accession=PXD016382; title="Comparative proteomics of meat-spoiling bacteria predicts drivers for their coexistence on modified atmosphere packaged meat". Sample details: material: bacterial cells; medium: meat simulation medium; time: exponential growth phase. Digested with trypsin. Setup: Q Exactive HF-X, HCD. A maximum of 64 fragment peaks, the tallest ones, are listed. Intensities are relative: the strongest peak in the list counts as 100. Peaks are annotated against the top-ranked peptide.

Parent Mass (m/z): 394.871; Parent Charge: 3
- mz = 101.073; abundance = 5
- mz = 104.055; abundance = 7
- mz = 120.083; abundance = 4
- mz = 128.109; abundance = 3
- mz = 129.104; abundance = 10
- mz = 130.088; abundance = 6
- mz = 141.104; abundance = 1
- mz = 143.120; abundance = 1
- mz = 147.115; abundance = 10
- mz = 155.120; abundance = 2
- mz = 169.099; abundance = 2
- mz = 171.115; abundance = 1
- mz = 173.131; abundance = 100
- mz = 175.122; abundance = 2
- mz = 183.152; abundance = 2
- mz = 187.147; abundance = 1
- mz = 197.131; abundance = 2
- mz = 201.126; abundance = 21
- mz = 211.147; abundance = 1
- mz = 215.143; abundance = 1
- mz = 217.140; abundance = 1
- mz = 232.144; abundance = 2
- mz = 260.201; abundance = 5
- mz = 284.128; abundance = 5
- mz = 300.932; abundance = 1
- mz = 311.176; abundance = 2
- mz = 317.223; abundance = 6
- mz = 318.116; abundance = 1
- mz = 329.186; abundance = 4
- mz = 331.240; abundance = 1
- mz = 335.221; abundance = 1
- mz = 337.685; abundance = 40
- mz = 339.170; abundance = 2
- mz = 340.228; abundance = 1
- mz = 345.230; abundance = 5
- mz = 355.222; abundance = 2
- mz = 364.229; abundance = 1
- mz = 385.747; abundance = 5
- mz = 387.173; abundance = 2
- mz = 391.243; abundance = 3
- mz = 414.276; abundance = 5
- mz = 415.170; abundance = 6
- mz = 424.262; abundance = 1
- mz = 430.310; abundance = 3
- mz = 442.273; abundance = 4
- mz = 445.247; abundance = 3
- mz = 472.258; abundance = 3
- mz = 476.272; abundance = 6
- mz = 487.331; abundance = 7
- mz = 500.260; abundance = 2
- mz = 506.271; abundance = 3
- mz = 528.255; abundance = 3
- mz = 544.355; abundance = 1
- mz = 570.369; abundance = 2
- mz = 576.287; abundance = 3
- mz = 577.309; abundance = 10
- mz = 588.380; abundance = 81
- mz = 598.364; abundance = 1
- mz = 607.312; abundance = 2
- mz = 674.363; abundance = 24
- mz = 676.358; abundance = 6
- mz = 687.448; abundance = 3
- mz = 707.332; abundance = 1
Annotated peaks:
* 175.122 = y1 +R
* 232.144 = y2 +G
* 345.230 = y3 +L
* 476.272 = y4 +M
* 607.312 = y5 +M
* 445.247 = b5
* 576.287 = b6 +M
* 707.332 = b7 +M
* 104.055 = imm M
Assignment: KTSGAMMMLGR
Confidence: 90%
Chemical formula: C47H87N15O14S3; Organism: Brochothrix thermosphacta; Observed mass: 1181.591 Da; Residues the ladder does not order: K1-A5
Likely also present: IPADMLK/2 at m/z 394.23, with y1 147.115, b2 211.147, y2 260.201, y3 391.243, y4 506.271, b5 528.255, y5 577.309, y6 674.363